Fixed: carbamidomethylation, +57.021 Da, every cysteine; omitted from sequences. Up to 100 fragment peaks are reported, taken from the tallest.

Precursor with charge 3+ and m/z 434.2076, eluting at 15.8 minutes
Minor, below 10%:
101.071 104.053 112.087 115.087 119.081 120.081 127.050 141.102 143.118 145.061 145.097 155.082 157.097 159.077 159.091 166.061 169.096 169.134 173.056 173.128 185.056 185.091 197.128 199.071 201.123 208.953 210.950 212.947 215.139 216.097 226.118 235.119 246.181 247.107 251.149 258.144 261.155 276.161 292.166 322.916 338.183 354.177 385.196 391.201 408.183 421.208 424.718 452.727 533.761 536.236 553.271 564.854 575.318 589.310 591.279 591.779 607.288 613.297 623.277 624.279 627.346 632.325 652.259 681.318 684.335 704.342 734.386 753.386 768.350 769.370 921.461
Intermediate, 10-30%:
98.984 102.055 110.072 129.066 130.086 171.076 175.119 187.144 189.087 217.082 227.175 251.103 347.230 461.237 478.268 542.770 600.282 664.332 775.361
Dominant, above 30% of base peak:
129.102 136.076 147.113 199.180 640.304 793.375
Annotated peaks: 102.055 is imm. E, 104.053 is imm. M, 129.102 is y1-H2O, 130.086 is y1-NH3, 136.076 is imm. Y, 147.113 is y1, 189.087 is a2, 199.071 is b2-H2O, 217.082 is b2, 246.181 is y2, 347.230 is y3, 421.208 is int(YKE), 452.727 is y8-NH3^2, 461.237 is y8^2, 478.268 is y4, 533.761 is y9-H2O^2, 536.236 is int(DYKE), 542.770 is y9^2, 591.279 is y10-H2O^2, 591.779 is y10-H2O^2 13C, 600.282 is y10^2, 664.332 is y6, 775.361 is y7-H2O, 793.375 is y7, 921.461 is y8
Best candidate: TDYKEGEMTVK
Assignment confidence: 99%
Not ruled out: none in contention
Modifications: none
Precursor error: -0.5 ppm
Matched intensity: 48%
Bonds covered: 9 of 10
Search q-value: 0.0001
Protein: Proteasome subunit alpha type (NEZAVI_LOCUS6118, A0A9P0H5R1)
Species: Nezara viridula
Precursor neutral mass: 1299.601 Da

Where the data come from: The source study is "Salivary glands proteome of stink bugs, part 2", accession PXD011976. Species of origin: Nezara viridula. Salivary gland proteomes of two phytophagous stink bugs, the invasive brown marmorated stink bug and the native southern green stink bug, were characterised by LC-MS/MS to compare salivary protein functions relevant to plant-insect interactions. This part of the dataset holds the southern green stink bug sample. Experimental condition: material: salivary glands; sex and stage: mature female; extract: soluble protein extract, trypsin digest. Protein cleavage by trypsin. Recorded on Q Exactive Plus.